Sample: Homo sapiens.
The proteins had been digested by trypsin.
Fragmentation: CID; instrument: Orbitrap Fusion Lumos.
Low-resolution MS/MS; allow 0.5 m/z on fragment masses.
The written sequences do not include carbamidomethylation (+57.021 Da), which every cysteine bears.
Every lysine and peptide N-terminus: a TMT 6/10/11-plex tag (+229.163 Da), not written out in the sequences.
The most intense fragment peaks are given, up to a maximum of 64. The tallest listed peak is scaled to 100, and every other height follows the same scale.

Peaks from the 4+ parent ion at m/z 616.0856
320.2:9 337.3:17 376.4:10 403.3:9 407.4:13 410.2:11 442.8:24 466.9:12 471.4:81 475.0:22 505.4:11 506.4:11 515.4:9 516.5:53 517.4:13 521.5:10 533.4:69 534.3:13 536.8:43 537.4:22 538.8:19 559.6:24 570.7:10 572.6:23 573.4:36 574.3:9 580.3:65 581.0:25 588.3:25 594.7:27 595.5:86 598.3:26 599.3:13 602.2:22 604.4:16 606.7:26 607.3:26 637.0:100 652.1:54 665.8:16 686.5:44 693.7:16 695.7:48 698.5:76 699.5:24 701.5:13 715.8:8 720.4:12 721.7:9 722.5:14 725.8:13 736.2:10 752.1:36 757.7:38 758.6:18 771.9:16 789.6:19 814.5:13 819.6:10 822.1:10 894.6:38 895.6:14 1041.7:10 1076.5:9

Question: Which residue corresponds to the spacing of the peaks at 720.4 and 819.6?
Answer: The interval measures 99.2 and matches valine (V), residue mass 99.1.

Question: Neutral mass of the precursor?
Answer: The value is 2460.313 Da, the product of (m/z − 1.00728) and 4.

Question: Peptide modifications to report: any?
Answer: No modification to report.

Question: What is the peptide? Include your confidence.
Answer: GFASQVEQLISMGANVHSK (confidence 0.99)

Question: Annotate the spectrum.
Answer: {"376.4": "y1", "407.4": "y5++", "471.4": "y7++", "505.4": "b3 or y12+++", "536.8": "y8++", "580.3": "y9++", "595.5": "b9++", "637.0": "y10++", "652.1": "b10++", "686.5": "b11-H2O++", "693.7": "y11++", "695.7": "b11++", "720.4": "b5", "752.1": "b12-H2O++", "757.7": "y12++", "789.6": "b13++", "819.6": "b6", "822.1": "y13++", "1076.5": "b8"}